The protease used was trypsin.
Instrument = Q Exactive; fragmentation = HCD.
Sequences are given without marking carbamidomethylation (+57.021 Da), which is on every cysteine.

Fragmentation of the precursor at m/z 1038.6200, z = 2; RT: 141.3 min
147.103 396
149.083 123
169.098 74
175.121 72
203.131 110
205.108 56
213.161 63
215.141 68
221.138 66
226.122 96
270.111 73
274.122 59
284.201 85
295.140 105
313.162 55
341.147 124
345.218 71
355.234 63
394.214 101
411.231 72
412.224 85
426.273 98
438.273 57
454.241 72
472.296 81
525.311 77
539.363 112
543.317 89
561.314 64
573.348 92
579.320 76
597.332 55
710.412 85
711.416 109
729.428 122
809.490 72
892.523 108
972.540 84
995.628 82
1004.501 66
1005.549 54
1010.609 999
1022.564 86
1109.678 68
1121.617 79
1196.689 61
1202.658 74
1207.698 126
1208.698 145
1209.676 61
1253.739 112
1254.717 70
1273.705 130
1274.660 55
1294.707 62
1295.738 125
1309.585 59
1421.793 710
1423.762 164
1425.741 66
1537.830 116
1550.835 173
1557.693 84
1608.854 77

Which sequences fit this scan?
VLVTIEPAGSVPALGVTPTVR
How sure: near certain

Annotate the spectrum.
y10 = 1010.61, y15 = 1421.79, y16 = 1550.84, y7 = 729.43, y13 = 1253.74, y15²⁺ = 711.42, internal-PAG = 226.12, y5 = 573.35, internal-PAGSV = 412.22, y4 = 472.30, y1 = 175.12, y11 = 1109.68, b2 = 213.16, y12 = 1196.69, internal-PALGV = 438.27

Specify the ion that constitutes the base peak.
m/z 1010.609 = y10; the last 10 residues (PALGVTPTVR), charge 1+.

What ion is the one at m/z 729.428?
Ion: y7. m/z: 729.428. Corresponds to the last 7 residues (GVTPTVR), charge 1+.